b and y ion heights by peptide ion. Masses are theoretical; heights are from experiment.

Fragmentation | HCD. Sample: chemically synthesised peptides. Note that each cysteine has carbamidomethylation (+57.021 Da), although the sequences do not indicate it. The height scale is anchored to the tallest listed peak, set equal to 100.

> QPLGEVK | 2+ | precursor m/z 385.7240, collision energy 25
147.113 35.01 "y1"
246.181 45.00 "y2"
273.168 16.00 "y5++"
321.695 10.00 "y6++"
375.224 8.00 "y3"
432.245 100.00 "y4"
545.329 52.00 "y5"
624.335 6.00 "b6"
642.382 4.00 "y6"

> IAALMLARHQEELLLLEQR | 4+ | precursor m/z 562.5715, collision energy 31
175.119 12.50 "y1"
185.128 25.00 "b2"
256.166 11.46 "b3"
273.156 10.42 "y4++"
303.178 32.30 "y2"
329.698 3.12 "y5++"
432.220 47.92 "y3"
455.243 4.17 "b12+++"
500.290 3.12 "b5"
545.304 77.10 "y4"
553.319 5.21 "b10++"
617.840 5.21 "b11++"
627.012 3.12 "y15+++"
658.388 51.03 "y5"
682.361 89.60 "b12++"
688.386 17.71 "y17+++"
712.065 15.62 "y18+++"
738.903 100.00 "b13++"
771.472 13.54 "y6"
782.434 5.21 "y12++"
795.445 46.88 "b14++"
817.952 6.25 "y13++"
851.987 7.29 "b15++"
874.494 9.38 "y14++"
940.015 7.29 "y15++"

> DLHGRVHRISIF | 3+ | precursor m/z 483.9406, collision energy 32
166.086 25.00 "y1"
212.103 1.00 "b4++"
229.118 4.00 "b2"
279.170 1.00 "y2"
290.154 2.00 "b5++"
366.177 7.00 "b3"
386.727 1.00 "y6++"
486.268 2.00 "b8++"
514.312 2.00 "y8++"
542.822 64.99 "y9++"
586.326 14.00 "b10++"
611.352 100.00 "y10++"
635.388 2.00 "y5"
642.868 8.00 "b11++"
667.894 3.00 "y11++"
772.446 2.00 "y6"
871.515 1.00 "y7"

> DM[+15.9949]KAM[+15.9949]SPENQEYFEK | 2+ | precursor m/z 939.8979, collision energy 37
147.113 50.98 "y1"
263.070 52.00 "b2"
276.155 41.99 "y2"
391.165 16.00 "b3"
423.224 68.02 "y3"
462.202 31.01 "b4"
582.737 4.00 "b10++"
586.287 72.02 "y4"
592.267 5.00 "y9++"
609.237 13.00 "b5"
647.258 4.00 "b11++"
696.269 9.00 "b6"
715.330 39.99 "y5"
808.867 8.00 "y13++"
843.388 16.00 "y6"
957.431 29.00 "y7"
1036.407 4.00 "b9"
1086.474 11.00 "y8"
1183.527 100.00 "y9"
1270.559 47.00 "y10"
1417.594 12.00 "y11"
1488.631 6.00 "y12"

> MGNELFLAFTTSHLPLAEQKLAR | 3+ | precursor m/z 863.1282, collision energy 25
189.069 4.00 "b2"
303.112 8.00 "b3"
432.155 16.00 "b4"
513.309 12.00 "y9++"
545.239 16.00 "b5"
638.380 4.00 "y11++"
681.896 4.00 "y12++"
692.307 12.00 "b6"
725.345 8.00 "b13++"
732.420 8.00 "y13++"
782.944 16.00 "y14++"
805.391 8.00 "b7"
856.478 32.01 "y15++"
876.428 4.00 "b8"
891.997 75.98 "y16++"
948.539 60.01 "y17++"
1022.073 100.00 "y18++"
1025.610 20.00 "y9"
1078.615 39.99 "y19++"
1143.136 12.00 "y20++"
1200.158 4.00 "y21++"
1228.668 8.00 "y22++"

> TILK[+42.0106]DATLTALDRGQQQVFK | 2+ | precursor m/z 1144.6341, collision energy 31
147.113 24.00 "y1"
215.139 100.00 "b2"
294.181 97.02 "y2"
328.223 17.00 "b3"
498.329 18.01 "b4"
521.308 21.00 "y4"
613.356 30.00 "b5"
785.440 18.99 "b7"
838.460 62.99 "y15++"
981.026 27.00 "y17++"
990.548 58.98 "y8"
1037.568 60.99 "y18++"
1218.659 27.00 "y10"
1289.696 54.00 "y11"
1390.744 85.01 "y12"
1503.828 46.00 "y13"

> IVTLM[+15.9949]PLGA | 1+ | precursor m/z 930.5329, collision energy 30
213.160 14.00 "b2"
260.160 7.00 "y3"
314.207 36.01 "b3"
357.213 100.00 "y4"
427.292 27.00 "b4"
504.249 33.01 "y5"
574.327 26.00 "b5"
617.333 2.00 "y6"
671.380 4.00 "b6"
784.464 2.00 "b7"
841.485 3.00 "b8"

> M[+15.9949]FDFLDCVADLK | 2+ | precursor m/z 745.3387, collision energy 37
147.113 56.01 "y1"
260.197 77.00 "y2"
295.111 81.98 "b2"
375.224 48.00 "y3"
410.138 100.00 "b3"
446.261 62.01 "y4"
545.329 18.99 "y5"
557.206 16.00 "b4"
670.291 5.00 "b5"
705.360 36.01 "y6"
820.387 45.00 "y7"
933.471 30.00 "y8"
1080.539 18.01 "y9"
1195.566 18.99 "y10"
1342.635 4.00 "y11"

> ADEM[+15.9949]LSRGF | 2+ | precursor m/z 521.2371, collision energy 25
166.086 11.00 "y1"
187.071 33.01 "b2"
223.108 18.99 "y2"
290.166 1.00 "y5++"
316.114 24.00 "b3"
363.684 9.00 "y6++"
379.209 21.00 "y3"
410.187 8.00 "b7++"
428.205 39.99 "y7++"
438.698 6.00 "b8++"
463.149 29.00 "b4"
466.241 100.00 "y4"
485.719 17.00 "y8++"
576.233 13.00 "b5"
579.325 83.01 "y5"
663.265 3.00 "b6"
726.360 50.98 "y6"
819.367 20.00 "b7"
855.403 29.00 "y7"
876.388 9.00 "b8"
970.430 10.00 "y8"

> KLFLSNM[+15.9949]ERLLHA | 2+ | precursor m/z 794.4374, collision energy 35
227.114 100.00 "y2"
242.186 22.96 "b2"
340.198 11.48 "y3"
389.255 19.68 "b3"
502.339 14.76 "b4"
568.300 11.48 "b9++"
609.383 18.03 "y5"
673.848 11.48 "y11++"
730.390 14.76 "y12++"
738.426 11.48 "y6"
999.504 9.84 "y8"
1086.536 31.14 "y9"
1199.620 18.03 "y10"
1346.688 9.84 "y11"

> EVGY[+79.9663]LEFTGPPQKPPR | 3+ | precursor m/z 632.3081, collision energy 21
229.118 13.44 "b2"
249.163 2.99 "y4++"
369.224 2.99 "y3"
410.245 11.94 "y7++"
438.756 26.88 "y8++"
489.280 26.88 "y9++"
529.169 1.49 "b4"
562.814 76.09 "y10++"
627.336 59.69 "y11++"
683.878 91.03 "y12++"
805.392 19.41 "y13++"
833.903 100.00 "y14++"

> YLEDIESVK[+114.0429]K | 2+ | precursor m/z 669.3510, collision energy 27
147.113 13.00 "y1"
277.155 39.99 "b2"
389.251 18.01 "y2"
406.197 12.00 "b3"
488.319 7.00 "y3"
521.224 23.00 "b4"
531.277 6.00 "y8++"
575.351 25.00 "y4"
587.819 7.00 "y9++"
634.308 6.00 "b5"
704.394 50.98 "y5"
817.478 13.00 "y6"
932.505 50.00 "y7"
1061.547 100.00 "y8"
1174.631 9.00 "y9"
1191.589 5.00 "b9"

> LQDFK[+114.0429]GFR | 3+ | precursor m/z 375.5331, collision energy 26
175.119 10.00 "y1"
242.150 17.00 "b2"
311.177 5.00 "y4++"
322.187 7.00 "y2"
357.177 15.00 "b3"
379.209 100.00 "y3"
384.711 7.00 "y5++"
442.225 3.00 "y6++"
504.245 4.00 "b4"
621.347 14.00 "y4"
768.415 3.00 "y5"
883.442 2.00 "y6"

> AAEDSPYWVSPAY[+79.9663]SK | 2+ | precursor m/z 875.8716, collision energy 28
143.081 11.00 "b2"
147.113 2.00 "y1"
234.145 9.00 "y2"
272.124 7.00 "b3"
387.151 6.00 "b4"
474.183 15.00 "b5"
477.174 8.00 "y3"
548.212 5.00 "y4"
571.236 3.00 "b6"
639.284 20.00 "y10++"
645.264 62.01 "y5"
682.800 5.00 "y11++"
732.296 100.00 "y6"
734.299 7.00 "b7"
831.365 38.99 "y7"
920.378 8.00 "b8"
1017.444 37.99 "y8"
1019.447 11.00 "b9"
1106.479 4.00 "b10"
1180.507 12.00 "y9"
1277.560 58.98 "y10"
1364.592 9.00 "y11"
1479.619 6.00 "y12"